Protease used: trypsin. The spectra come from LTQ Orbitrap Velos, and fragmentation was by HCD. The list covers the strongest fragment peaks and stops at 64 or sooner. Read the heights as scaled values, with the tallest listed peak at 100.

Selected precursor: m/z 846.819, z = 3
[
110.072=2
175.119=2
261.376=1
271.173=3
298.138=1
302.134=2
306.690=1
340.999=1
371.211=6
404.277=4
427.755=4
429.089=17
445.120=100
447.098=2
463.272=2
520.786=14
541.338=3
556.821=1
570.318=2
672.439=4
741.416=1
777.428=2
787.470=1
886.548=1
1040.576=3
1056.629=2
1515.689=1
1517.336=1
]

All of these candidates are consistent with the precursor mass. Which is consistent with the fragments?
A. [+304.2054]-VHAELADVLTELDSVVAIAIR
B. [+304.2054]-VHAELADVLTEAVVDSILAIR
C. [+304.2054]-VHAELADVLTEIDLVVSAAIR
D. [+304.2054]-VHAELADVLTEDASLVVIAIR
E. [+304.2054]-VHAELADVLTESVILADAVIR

The peptide is [+304.2054]-VHAELADVLTEAVVDSILAIR (B). Matching b and y ions: 13 for A, 16 for B, 13 for C, 13 for D and 13 for E.

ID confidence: very high
Annotated peaks: 110.072 -> imm. H | 175.119 -> y1 | 271.173 -> b2^2 | 302.134 -> int(TEA) | 306.690 -> b3^2 | 371.211 -> b4^2 | 404.277 -> b1 | 427.755 -> b5^2 | 463.272 -> b6^2 | 520.786 -> b7^2 | 541.338 -> b2 | 570.318 -> b8^2 | 672.439 -> y6 | 741.416 -> b4 | 777.428 -> b12^2 | 787.470 -> y7 | 1040.576 -> b7 | 1056.629 -> y10